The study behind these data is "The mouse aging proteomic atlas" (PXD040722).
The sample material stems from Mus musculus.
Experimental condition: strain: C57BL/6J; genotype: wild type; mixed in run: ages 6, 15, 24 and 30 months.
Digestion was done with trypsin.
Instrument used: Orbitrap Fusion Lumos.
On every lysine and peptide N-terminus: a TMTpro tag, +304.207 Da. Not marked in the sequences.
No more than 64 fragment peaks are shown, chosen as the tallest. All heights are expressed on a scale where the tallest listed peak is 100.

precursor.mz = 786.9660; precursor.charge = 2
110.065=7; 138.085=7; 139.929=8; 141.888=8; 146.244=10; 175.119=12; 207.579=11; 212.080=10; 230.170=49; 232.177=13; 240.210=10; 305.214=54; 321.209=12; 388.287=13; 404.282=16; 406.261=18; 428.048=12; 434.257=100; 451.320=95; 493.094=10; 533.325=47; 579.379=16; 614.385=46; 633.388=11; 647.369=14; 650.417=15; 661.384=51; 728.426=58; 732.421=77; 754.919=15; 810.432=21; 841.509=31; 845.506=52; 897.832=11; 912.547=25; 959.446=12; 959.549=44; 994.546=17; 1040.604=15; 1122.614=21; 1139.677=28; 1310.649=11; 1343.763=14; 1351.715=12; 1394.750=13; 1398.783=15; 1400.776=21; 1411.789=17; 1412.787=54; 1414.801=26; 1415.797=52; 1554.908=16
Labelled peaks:
434.257  b1+
451.320  y1+
732.421  b4+
728.426  y3+
305.214  whole tag
845.506  b5+
661.384  b3+
533.325  b2+
614.385  y2+
959.549  b6+
841.509  y4+
1139.677  y7+
912.547  y5+
1122.614  b7+
406.261  a1+
1040.604  y6+
633.388  a3+
ID: EVQALNYK (firm)
Modifications: only the fixed ones
Elemental formula: C59[13C]14H119N13[15N]4O20
Monoisotopic mass: 1571.9168 Da
Mass error: +0.4 ppm
Matched intensity: 57%
Bond coverage: 7 of 7
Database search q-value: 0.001
Species: Mus musculus
Order taken from the database: none